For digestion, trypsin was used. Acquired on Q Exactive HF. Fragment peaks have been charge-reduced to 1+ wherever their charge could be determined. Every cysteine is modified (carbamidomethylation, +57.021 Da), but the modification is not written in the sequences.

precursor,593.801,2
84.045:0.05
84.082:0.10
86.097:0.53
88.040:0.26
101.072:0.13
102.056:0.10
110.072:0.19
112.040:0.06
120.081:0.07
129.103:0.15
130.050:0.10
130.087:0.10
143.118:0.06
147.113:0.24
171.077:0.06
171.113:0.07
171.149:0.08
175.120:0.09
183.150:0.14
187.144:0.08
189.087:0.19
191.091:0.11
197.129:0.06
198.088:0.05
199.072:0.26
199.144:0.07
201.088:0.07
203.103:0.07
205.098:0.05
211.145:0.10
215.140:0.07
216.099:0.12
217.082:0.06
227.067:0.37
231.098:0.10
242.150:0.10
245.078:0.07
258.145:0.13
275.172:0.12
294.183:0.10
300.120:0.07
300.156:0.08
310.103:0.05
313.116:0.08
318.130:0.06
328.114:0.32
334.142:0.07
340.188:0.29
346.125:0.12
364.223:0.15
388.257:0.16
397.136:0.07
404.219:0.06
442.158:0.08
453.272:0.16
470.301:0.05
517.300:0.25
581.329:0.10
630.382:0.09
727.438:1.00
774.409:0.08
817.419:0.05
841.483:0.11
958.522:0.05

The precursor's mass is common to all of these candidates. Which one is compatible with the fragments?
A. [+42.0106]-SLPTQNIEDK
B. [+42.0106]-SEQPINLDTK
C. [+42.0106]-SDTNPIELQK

Choice C, [+42.0106]-SDTNPIELQK.

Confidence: high
Fragment annotation:
- 84.045: imm(E-H2O)
- 84.082: imm(K-NH3)
- 86.097: imm(L/I)
- 88.040: imm(D)
- 101.072: imm(Q)
- 102.056: a1
- 129.103: y1-H2O
- 130.050: b1
- 130.087: y1-NH3
- 147.113: y1
- 183.150: int(PI-CO)
- 198.088: int(TN-H2O)
- 211.145: int(PI)
- 216.099: int(TN)
- 217.082: a2
- 227.067: b2-H2O
- 242.150: int(LQ)
- 245.078: b2
- 258.145: y2-NH3
- 275.172: y2
- 318.130: a3
- 328.114: b3-H2O
- 340.188: int(PIE)
- 346.125: b3
- 364.223: y6 2+
- 388.257: y3
- 442.158: b4-H2O
- 453.272: int(PIEL)
- 517.300: y4
- 581.329: int(PIELQ)
- 630.382: y5
- 727.438: y6
- 841.483: y7